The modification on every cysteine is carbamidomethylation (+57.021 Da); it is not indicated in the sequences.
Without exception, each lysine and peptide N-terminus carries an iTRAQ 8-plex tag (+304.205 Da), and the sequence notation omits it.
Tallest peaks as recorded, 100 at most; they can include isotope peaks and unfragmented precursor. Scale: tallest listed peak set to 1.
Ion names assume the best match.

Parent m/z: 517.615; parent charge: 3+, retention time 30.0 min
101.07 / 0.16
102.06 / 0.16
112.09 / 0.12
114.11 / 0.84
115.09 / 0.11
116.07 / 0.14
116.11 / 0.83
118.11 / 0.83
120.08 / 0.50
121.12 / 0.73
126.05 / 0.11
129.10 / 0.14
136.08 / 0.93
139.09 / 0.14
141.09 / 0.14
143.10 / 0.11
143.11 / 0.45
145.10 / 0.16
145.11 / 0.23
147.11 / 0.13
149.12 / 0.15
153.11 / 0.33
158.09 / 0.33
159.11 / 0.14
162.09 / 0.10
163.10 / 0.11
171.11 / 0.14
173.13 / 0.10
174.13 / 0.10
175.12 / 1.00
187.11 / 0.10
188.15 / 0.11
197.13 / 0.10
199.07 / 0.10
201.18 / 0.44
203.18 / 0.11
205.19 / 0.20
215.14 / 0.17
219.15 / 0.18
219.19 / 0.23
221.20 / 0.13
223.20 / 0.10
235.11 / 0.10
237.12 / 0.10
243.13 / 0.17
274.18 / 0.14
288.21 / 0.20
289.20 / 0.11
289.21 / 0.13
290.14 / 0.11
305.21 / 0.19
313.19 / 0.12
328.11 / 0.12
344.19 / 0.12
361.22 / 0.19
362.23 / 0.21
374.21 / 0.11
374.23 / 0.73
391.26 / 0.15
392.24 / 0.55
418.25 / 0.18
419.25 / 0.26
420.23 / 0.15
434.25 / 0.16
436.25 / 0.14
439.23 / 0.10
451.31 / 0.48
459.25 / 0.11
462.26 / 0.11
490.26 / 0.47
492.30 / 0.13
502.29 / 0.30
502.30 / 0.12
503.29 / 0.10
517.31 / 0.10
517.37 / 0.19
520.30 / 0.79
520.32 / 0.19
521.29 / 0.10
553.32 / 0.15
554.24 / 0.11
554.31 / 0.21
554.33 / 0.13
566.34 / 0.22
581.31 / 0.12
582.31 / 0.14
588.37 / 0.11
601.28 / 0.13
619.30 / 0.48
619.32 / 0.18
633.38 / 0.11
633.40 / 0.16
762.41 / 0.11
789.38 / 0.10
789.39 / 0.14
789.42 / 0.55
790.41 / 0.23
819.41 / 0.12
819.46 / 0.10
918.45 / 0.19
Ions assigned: 175.12: y(1), 114.11: reporter ion, 116.11: reporter ion, 118.11: reporter ion, 520.30: b(2), 121.12: reporter ion, 392.24: b(1), 789.42: y(7), 619.30: y(5), 490.26: y(4), 158.09: y(1)-17, 502.29: b(2)-18, 918.45: y(8), 361.22: y(3), 101.07: Q immonium, 633.40: b(3), 274.18: y(2), 492.30: a(2), 601.28: y(5)-18, 344.19: y(3)-17, 112.09: R-17 immonium, 762.41: b(4), 503.29: b(2)-18 isotope, 819.46: b(5), 237.12: y(4)-17(2+)
Interpretation: SQLEGLEESVR
Probability correct: 99%
Chemical formula: C58[13C]7H111N18[15N]O24; Theoretical neutral mass: 1549.8255 Da; Share of listed intensity explained: 41%; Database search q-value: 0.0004; Source protein: Sema domain-containing protein (UBA7, A0ABI7ZKW7); Residues: 1276-1286; Taxon: Felis catus; Measured neutral mass: 1549.823 Da

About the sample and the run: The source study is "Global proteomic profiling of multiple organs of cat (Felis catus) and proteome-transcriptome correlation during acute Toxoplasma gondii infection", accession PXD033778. The analysed material came from Felis catus. Experimental condition: time: 7 days post-infection. Proteins were proteolysed with trypsin. Acquisition was done on TripleTOF 5600.